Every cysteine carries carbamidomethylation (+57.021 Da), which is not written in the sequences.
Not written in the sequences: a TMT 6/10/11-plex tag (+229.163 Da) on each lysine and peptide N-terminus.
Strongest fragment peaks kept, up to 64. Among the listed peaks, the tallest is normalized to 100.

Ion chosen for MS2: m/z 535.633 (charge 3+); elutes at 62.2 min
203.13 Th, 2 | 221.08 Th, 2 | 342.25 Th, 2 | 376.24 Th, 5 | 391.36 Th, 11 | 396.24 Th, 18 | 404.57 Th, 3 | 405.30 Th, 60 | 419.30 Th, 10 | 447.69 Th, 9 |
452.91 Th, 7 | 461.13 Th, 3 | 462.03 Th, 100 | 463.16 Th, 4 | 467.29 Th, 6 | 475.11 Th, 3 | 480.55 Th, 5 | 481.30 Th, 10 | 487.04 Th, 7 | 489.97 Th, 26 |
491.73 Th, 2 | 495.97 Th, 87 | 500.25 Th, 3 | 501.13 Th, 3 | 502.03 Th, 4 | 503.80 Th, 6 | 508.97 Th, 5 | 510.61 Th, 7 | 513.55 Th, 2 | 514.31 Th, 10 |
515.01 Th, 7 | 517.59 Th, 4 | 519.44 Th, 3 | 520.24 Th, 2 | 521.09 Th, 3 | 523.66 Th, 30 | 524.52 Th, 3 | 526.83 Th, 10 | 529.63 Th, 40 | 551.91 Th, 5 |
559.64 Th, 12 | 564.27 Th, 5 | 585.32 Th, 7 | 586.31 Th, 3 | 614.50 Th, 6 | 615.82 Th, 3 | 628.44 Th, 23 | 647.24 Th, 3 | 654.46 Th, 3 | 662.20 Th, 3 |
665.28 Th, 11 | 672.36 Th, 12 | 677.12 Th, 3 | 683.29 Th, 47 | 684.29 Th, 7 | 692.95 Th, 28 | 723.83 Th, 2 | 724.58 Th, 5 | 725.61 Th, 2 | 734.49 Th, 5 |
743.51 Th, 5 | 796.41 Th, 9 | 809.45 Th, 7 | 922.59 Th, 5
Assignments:
mz,ion
221.08,y2
683.29,y6
342.25,y6++
796.41,y7
467.29,y8++
585.32,b3
672.36,b4
809.45,b5
405.30,b5++
922.59,b6
462.03,b6++
559.64,b8++
628.44,b9++
419.30,b9+++
692.95,b10++
743.51,b11++
495.97,b11+++
665.28,y6-H2O
396.24,b5-H2O++
529.63,prec-H2O+++
684.29,y6 M+1
Ranked matches:
1) ELISHLPVHETT, probability 99%
Molecular formula: C69[13C]4H118N17[15N]O22
Bonds covered: 8 of 11
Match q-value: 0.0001
From protein: Zinc finger protein 639 (ZNF639, Q9UID6)
Neutral mass: 1603.877 Da
Residues the ladder does not order: E1-I3, P7-V8

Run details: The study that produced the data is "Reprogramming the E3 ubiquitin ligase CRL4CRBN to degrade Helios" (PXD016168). Organism(s): Homo sapiens. Sample details: run type: fraction series; strain: Jurkat; material: cells; health: T-cell acute lymphoblastic leukemia cell line; time: 4 hours; tmt channels: vehicle (DMSO) x3, ALV1 1 µM, ALV2 1 µM; fraction: 6. Cleavage enzyme: trypsin. The instrument in this experiment was Orbitrap Fusion Lumos; ions were fragmented by CID. Fragment tolerance: 0.5 m/z.